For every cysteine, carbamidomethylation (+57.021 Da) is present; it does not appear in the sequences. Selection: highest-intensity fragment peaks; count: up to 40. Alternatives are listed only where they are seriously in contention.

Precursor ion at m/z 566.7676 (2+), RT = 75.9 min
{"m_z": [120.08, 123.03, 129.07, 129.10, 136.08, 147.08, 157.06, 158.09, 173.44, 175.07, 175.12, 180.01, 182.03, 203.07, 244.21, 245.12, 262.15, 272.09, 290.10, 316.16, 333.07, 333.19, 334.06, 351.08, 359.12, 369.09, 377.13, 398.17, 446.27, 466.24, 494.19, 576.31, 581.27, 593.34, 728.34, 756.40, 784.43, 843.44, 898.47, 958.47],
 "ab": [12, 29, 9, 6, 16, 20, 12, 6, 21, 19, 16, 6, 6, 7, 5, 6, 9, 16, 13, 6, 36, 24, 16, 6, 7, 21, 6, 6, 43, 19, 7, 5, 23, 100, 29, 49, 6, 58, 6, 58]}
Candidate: SSDSYFLASR
Posterior probability: 0.99
Mods: none | Formula: C49H73N13O18 | Monoisotopic mass: 1131.5197 Da | Explained intensity: 67% | Source protein: WD repeat-containing protein WRAP73 (Wrap73, Q9JM98) | Peptide ends: one end was not made by the enzyme | Order not fixed by the main ion series: none
Identified fragments: imm(F) (120.08); imm(Y) (136.08); a2 (147.08); b2-H2O (157.06); y1-NH3 (158.09); b2 (175.07); y1 (175.12); int SD (203.07); y2-NH3 (245.12); y2 (262.15); b3-H2O (272.09); b3 (290.10); y3-NH3 (316.16); y3 (333.19); b4-H2O (359.12); b4 (377.13); int SYF (398.17); y4 (446.27); y5-NH3 (576.31); y5 (593.34); y6 (756.40); y7 (843.44); y8 (958.47)

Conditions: Material from Mus musculus was analysed. Immunoprecipitation of SLX/SLXL1 from mouse testis lysate followed by mass spectrometry. Testes from wild type, Slx knockout, Slxl1 knockout and double knockout males were compared to identify interacting proteins. Experimental condition: material: testis lysate; treatment: SLX/SLXL1 antibody immunoprecipitation. Proteolysis: trypsin. Fragmentation was carried out by HCD.